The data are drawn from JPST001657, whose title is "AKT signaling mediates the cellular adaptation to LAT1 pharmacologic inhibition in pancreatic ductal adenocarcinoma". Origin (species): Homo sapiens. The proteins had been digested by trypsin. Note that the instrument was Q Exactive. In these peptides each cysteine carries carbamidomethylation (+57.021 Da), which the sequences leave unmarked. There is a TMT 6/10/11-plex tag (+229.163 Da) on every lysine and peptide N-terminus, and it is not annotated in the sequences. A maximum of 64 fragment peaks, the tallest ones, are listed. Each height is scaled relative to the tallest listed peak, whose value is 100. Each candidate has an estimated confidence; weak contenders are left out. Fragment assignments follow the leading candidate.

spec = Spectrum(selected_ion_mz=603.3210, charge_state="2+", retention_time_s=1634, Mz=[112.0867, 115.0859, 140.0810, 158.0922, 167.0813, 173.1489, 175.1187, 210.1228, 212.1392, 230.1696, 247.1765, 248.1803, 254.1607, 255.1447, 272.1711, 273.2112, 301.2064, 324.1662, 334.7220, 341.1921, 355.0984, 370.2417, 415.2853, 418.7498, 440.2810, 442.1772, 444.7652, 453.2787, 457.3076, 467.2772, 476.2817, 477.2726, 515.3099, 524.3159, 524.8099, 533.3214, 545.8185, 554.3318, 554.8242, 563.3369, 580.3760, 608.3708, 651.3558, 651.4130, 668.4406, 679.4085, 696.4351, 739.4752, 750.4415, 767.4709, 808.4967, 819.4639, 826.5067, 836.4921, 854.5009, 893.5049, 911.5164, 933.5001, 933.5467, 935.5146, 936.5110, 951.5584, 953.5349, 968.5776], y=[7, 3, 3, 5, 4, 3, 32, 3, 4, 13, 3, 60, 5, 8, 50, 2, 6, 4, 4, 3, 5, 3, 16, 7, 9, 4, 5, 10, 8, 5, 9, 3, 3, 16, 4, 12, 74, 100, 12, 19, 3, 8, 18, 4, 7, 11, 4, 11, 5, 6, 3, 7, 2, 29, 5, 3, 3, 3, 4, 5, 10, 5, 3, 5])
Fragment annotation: 554.33 [p-H3PO4^2], 272.17 [y(2)], 175.12 [y(1)], 836.49 [b(7)-H3PO4], 651.36 [y(7)-H3PO4], 230.17 [whole tag], 679.41 [b(5)-NH3], 739.48 [a(6)], 440.28 [b(2)-NH3], 255.14 [y(2)-NH3], 457.31 [b(2)], 608.37 [b(4)-NH3], 418.75 [b(7)-H3PO4^2], 112.09 [R-NH3 immonium], 668.44 [a(5)], 301.21 [b(1)], 767.47 [b(6)], 158.09 [y(1)-NH3], 467.28 [b(8)-H3PO4^2], 750.44 [b(6)-NH3], 254.16 [y(2)-H2O], 696.44 [b(5)], 933.55 [b(8)-H3PO4], 341.19 [y(3)-H3PO4], 273.21 [a(1)]
Suggested sequence: ARPAAAS[+79.9663]PR
ID confidence: high, 99%
Molecular formula: C45[13C]4H86N16[15N]O16P; Calculated mass: 1204.6281 Da; Mass error: -0.5 ppm; Explained intensity: 51%; Source protein: LEM domain-containing protein 2 (LEMD2, Q8NC56); Residues: 76-84; Stretches of unproven order: P3-A5